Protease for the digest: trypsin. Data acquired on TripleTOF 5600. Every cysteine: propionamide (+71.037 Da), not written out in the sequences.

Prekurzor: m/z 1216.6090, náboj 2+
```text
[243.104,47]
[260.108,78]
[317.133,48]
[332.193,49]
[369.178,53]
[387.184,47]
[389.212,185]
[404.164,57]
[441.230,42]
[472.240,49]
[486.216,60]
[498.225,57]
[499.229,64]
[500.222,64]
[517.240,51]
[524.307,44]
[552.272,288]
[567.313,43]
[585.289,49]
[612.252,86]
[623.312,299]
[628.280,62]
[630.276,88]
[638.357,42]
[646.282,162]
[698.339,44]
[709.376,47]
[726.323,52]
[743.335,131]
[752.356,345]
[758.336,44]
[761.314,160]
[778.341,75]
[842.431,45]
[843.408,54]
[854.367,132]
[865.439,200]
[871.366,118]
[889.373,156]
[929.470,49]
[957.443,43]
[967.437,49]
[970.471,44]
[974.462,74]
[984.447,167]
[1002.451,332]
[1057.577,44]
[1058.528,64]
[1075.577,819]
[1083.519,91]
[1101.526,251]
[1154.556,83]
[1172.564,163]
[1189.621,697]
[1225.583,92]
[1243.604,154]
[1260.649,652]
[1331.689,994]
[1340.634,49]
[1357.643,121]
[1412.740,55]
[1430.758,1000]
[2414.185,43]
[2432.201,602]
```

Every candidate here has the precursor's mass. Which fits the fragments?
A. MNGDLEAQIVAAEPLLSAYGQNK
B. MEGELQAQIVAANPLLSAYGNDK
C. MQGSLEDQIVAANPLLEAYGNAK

C, i.e. MQGSLEDQIVAANPLLEAYGNAK. Per candidate, the matched b and y ions number 1 for A, 0 for B and 23 for C.

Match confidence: 0.99
Ion assignments: {"y14+": 1430.76, "y13+": 1331.69, "y10+": 1075.58, "y11+": 1189.62, "y12+": 1260.65, "parent+": 2432.20, "y7+": 752.36, "b9+": 1002.45, "y6+": 623.31, "y5+": 552.27, "b10+": 1101.53, "y8+": 865.44, "y4+": 389.21, "b9-H2O+": 984.45, "b11+": 1172.56, "b6+": 646.28, "b7+": 761.31, "b8+": 889.37, "b12+": 1243.60, "b13+": 1357.64, "b8-H2O+": 871.37, "b12-H2O+": 1225.58, "b10-H2O+": 1083.52, "b11-H2O+": 1154.56, "b2+": 260.11, "a9+": 974.46, "b5-H2O+": 499.23, "b5-NH3+": 500.22, "b6-H2O+": 628.28, "internal LEDQ": 486.22, "b4+": 404.16, "y14-H2O+": 1412.74, "b5+": 517.24, "b13-NH3+": 1340.63, "y3+": 332.19, "b3+": 317.13, "internal GSLE": 387.18, "y10-H2O+": 1057.58, "internal PLLEA": 524.31}